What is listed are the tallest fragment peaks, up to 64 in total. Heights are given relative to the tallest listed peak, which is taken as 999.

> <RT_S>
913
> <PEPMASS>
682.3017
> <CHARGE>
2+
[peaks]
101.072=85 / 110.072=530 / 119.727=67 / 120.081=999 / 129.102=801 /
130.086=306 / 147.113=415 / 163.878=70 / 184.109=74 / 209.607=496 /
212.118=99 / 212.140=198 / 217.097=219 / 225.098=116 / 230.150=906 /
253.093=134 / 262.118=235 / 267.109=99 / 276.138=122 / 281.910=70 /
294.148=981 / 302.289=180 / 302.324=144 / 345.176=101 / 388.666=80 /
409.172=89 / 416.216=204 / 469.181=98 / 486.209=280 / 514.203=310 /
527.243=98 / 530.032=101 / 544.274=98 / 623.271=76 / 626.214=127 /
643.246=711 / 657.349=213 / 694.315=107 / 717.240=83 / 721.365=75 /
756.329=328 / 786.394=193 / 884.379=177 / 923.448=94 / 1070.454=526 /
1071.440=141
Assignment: FNDHEIQADM(ox)K
Est. probability: 99%
Runners-up: none in contention
PTMs: oxidation on M10
Theoretical neutral mass: 1362.5874 Da
Precursor error: +1.0 ppm
Explained intensity: 76%
Cleavages seen: 8 of 10
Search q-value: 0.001
Precursor neutral mass: 1362.589 Da
Order taken from the database: F1-N2, D3-H4
Ion assignments: 101.072: imm(Q) | 110.072: imm(H) | 120.081: imm(F) | 129.102: y1-H2O | 130.086: y1-NH3 | 147.113: y1 | 225.098: internal DH-CO | 230.150: y2-CH4SO | 253.093: internal DH | 262.118: b2 | 267.109: internal HE | 276.138: y2-H2O | 294.148: y2 | 345.176: y3-CH4SO | 409.172: y3 | 416.216: y4-CH4SO | 486.209: a4 | 514.203: b4 | 544.274: y5-CH4SO | 626.214: b5-NH3 | 643.246: b5 | 756.329: b6 | 786.394: y7-CH4SO | 884.379: b7 | 1070.454: b9

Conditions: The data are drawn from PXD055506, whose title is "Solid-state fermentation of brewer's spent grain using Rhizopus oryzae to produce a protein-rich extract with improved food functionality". Organisms in this study: Hordeum vulgare and Rhizopus arrhizus. The sample: treatment: solid-state fermentation with Rhizopus oryzae; material: brewer's spent grain. The proteins were cleaved with trypsin. Which instrument and fragmentation? Q Exactive HF and HCD.